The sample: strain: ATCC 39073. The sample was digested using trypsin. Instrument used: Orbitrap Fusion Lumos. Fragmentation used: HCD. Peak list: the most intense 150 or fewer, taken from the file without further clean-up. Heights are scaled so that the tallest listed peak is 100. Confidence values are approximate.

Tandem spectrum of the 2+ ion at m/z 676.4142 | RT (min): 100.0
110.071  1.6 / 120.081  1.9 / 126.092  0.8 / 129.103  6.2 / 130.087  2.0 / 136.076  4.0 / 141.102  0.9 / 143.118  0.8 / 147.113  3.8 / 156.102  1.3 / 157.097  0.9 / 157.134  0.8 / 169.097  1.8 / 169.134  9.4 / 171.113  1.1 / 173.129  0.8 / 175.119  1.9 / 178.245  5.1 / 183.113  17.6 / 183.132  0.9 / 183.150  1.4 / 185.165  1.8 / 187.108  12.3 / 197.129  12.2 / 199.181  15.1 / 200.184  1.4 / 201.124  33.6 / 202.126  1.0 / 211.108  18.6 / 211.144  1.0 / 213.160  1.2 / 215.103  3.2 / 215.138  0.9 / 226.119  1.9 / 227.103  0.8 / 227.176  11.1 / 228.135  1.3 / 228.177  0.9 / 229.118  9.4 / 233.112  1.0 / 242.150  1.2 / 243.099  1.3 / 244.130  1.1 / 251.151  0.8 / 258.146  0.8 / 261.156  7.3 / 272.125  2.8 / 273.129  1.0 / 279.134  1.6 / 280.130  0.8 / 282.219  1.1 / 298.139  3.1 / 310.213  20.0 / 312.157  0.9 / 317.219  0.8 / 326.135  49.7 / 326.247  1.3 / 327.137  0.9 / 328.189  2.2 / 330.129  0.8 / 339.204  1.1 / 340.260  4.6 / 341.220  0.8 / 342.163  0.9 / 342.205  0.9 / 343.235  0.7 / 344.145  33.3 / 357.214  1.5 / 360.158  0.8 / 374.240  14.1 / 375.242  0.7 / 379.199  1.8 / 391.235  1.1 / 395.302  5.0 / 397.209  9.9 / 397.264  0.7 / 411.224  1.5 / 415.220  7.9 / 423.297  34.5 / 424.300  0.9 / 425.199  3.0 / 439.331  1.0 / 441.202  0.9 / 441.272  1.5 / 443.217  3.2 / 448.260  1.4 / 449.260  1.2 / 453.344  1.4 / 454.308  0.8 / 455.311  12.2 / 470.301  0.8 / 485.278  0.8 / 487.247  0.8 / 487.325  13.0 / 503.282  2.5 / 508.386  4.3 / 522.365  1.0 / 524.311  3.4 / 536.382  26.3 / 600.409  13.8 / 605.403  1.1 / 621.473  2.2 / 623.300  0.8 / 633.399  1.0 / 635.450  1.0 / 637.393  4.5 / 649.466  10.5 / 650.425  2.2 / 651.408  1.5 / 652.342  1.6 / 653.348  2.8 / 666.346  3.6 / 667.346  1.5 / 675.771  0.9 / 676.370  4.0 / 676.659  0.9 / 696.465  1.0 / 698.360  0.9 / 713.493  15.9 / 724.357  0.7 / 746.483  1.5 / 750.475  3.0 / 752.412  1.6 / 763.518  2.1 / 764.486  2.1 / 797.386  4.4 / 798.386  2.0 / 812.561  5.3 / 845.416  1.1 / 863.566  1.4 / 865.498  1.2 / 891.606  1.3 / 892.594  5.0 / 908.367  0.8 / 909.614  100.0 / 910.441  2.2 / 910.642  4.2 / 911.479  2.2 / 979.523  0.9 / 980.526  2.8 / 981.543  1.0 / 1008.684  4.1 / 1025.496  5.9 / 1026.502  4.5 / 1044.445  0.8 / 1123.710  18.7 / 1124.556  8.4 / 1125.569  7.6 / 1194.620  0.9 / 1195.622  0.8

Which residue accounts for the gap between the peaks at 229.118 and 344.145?
The interval measures 115.027 and matches aspartate (D), residue mass 115.027.

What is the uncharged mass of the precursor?
That works out to 1350.814 Da: (m/z − 1.00728) × 2.

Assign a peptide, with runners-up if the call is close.
EVDVPVILILNK (very high)

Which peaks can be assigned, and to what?
y_1 at 147.11, y_2 at 261.16, y_3 at 374.24, y_4 at 487.33, y_5 at 600.41, y_6 at 713.49, y_7 at 812.56, y_8 at 909.61, y_8++ at 455.31, y_9 at 1008.68, y_10 at 1123.71, b_2 at 229.12, b_3 at 344.15, b_4 at 443.22, b_8 at 865.50, y_1-H2O at 129.10, y_1-NH3 at 130.09, y_2-NH3 at 244.13, y_3-NH3 at 357.21, y_4-NH3 at 470.30, y_6-NH3 at 696.47, y_8-NH3 at 892.59, b_2-H2O at 211.11, b_3-H2O at 326.14, b_4-H2O at 425.20, a_2 at 201.12, a_4 at 415.22, int. VP-CO at 169.13, int. VI-CO at 185.17, int. VD-CO at 187.11, int. VP at 197.13, int. VI at 213.16, int. VD at 215.10, int. LN at 228.14, int. PVI at 310.21, int. DVP at 312.16, int. ILI at 340.26, int. ILN at 341.22, int. VDVP at 411.22, int. PVIL at 423.30, int. VILI at 439.33, int. ILIL at 453.34, int. PVILI at 536.38, int. PVILIL at 649.47, a_2 iso1 at 202.13, b_3-H2O iso1 at 327.14, y_3 iso1 at 375.24, int. PVIL iso1 at 424.30
Further peaks fit a co-eluting peptide: LIVDLMYEGGIK, 2+, precursor 675.87. Ions: b_2 at 227.18, y_3 at 317.22, b_3 at 326.25, b_4 at 441.27, y_5 at 503.28, y_6 at 666.35, y_7 at 797.39, y_9 at 1025.50